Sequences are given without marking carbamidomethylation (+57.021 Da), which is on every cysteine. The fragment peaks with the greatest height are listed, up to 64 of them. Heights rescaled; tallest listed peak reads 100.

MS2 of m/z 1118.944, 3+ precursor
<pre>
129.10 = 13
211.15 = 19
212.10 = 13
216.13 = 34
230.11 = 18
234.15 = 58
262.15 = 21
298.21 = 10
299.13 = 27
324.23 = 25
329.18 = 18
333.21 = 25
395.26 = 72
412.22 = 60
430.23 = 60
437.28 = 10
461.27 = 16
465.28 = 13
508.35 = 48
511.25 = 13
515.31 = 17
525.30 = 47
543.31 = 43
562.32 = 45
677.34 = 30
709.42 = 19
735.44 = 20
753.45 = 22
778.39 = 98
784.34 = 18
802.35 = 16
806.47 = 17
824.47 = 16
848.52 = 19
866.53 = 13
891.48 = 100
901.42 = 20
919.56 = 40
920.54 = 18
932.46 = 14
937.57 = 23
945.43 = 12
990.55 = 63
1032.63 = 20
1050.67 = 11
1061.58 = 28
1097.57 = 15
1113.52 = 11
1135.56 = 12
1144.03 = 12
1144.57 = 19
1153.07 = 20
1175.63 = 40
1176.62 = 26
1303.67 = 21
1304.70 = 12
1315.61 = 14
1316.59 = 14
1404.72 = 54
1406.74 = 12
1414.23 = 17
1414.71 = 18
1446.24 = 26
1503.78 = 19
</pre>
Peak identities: y2 +SK (234.15) | y3 +V (333.21) | y4 +Q (461.27) | y5 +T (562.32) | y6 +D (677.34) | y7 +T (778.39) | y8 +I (891.48) | y9 +V (990.55) | y10 +A (1061.58) | y11 +N (1175.63) | y12 +Q (1303.67) | y13 +T (1404.72) | y14 +V (1503.78) | y23(2+) (1153.07) | y28(2+) (1406.74) | b4 (329.18) | b5 +T (430.23) | b6 +L (543.31) | b8 +PL (753.45) | b9 +I (866.53) | b10 +A (937.57) | b11 +I (1050.67) | y1-H2O (129.10) | y2-H2O (216.13) | y23-NH3(2+) (1144.57) | b5-H2O (412.22) | b6-H2O (525.30) | b8-H2O (735.44) | b9-H2O (848.52) | b10-H2O (919.56) | b11-H2O (1032.63) | a6 (515.31) | internal-LP (211.15) | internal-TQ-H2O (212.10) | internal-TQ (230.11) | internal-LIA (298.21) | internal-LPL (324.23) | internal-PLIA (395.26) | internal-PLIAI (508.35)
Candidate peptides:
#1 ISGATLPLIAIPTTAGTGSEVTQNAVITDTQVSK - firm, 99%
Mods: none
Calculated monoisotopic mass: 3353.7930 Da
Intensity explained: 76%
Bonds covered: 20 of 33
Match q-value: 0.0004
Order not fixed by the main ion series: I1-A4, P7-L8, P12-E20, S33-K34

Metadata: The peptides come from proteins digested with trypsin. Note that the data were acquired on Q Exactive with HCD fragmentation.